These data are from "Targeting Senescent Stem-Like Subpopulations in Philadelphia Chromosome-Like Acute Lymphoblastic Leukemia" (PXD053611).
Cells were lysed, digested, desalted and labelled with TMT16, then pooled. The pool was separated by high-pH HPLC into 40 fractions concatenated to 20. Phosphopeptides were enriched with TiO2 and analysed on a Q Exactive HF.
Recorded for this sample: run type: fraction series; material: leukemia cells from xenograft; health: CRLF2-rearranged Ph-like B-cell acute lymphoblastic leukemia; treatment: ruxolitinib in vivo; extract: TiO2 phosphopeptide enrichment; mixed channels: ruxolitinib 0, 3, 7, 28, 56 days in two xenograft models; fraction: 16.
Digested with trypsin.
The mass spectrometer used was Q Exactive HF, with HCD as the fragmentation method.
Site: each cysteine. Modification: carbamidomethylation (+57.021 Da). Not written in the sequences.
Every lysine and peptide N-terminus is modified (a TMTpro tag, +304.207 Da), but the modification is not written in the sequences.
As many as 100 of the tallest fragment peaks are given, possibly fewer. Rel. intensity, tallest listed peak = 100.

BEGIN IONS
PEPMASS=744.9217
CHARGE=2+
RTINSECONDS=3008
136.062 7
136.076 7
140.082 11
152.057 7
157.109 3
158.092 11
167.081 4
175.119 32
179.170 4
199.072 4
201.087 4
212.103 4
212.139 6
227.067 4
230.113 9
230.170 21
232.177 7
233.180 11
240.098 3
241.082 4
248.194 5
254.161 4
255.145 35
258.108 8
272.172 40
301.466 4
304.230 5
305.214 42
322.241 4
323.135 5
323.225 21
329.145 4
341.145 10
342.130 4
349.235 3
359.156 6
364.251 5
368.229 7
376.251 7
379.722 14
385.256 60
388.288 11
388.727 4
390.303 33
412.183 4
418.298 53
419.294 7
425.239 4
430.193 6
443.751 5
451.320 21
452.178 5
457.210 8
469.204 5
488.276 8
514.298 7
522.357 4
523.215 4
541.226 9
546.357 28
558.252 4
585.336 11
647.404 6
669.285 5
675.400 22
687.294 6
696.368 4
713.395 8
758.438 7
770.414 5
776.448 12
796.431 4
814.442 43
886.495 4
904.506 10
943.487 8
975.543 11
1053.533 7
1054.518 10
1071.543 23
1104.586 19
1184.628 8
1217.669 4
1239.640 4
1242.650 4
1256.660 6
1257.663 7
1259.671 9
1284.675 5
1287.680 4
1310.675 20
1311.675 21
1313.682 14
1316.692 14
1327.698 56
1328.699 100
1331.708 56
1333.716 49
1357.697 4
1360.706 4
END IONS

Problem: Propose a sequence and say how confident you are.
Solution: IQETQAELPR
ID confidence: secure, 99%

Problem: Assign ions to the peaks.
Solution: 175.119 -> y1, 272.172 -> y2, 385.256 -> y3, 514.298 -> y4, 585.336 -> y5, 713.395 -> y6, 814.442 -> y7, 943.487 -> y8, 1071.543 -> y9, 418.298 -> b1, 546.357 -> b2, 675.400 -> b3, 776.448 -> b4, 904.506 -> b5, 975.543 -> b6, 1104.586 -> b7, 1217.669 -> b8, 157.109 -> y1-H2O, 158.092 -> y1-NH3, 254.161 -> y2-H2O, 255.145 -> y2-NH3, 368.229 -> y3-NH3, 696.368 -> y6-NH3, 796.431 -> y7-H2O, 1053.533 -> y9-H2O, 1054.518 -> y9-NH3, 758.438 -> b4-H2O, 886.495 -> b5-H2O, 390.303 -> a1, 647.404 -> a3, 329.145 -> int QAE, 341.145 -> int QET-H2O, 359.156 -> int QET, 430.193 -> int ETQA, 305.214 -> tag ion

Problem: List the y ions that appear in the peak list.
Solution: y1, y2, y3, y4, y5, y6, y7, y8 and y9.